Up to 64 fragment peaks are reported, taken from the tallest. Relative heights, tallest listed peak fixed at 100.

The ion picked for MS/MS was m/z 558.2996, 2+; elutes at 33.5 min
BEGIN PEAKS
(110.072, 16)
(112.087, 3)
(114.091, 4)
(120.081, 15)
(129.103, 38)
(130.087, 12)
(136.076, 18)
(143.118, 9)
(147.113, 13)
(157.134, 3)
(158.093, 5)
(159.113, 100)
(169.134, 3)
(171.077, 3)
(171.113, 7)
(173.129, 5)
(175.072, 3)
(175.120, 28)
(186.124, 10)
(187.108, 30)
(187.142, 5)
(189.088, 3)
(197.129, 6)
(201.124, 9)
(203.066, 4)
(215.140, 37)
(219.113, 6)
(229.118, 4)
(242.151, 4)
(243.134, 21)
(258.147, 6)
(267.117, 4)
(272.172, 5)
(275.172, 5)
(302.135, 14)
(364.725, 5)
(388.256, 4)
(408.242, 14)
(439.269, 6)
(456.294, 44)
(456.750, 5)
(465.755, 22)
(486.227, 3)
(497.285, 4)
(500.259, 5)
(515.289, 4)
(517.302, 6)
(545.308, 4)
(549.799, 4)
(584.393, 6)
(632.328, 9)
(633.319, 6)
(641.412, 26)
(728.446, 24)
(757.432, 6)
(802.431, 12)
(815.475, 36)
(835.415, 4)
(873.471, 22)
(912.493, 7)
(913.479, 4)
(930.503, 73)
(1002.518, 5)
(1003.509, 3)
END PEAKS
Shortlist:
  LEAGLDELQK - very strong
PTMs: none; Formula: C48H82N12O18; Theoretical neutral mass: 1114.5870 Da; Mass error: -2.1 ppm; Bonds covered: 8 of 9; Precursor neutral mass: 1114.585 Da; Order not shown by the fragments: G4-L5
Peak labels: 129.103 (y1-H2O+), 130.087 (y1-NH3+), 147.113 (y1+), 215.140 (a2+), 243.134 (b2+), 258.147 (y2-NH3+), 275.172 (y2+), 388.256 (y3+), 517.302 (y4+), 632.328 (y5+), 802.431 (y7+), 873.471 (y8+), 1002.518 (y9+)

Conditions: The protein sample was treated with trypsin for digestion. Frag. method: HCD.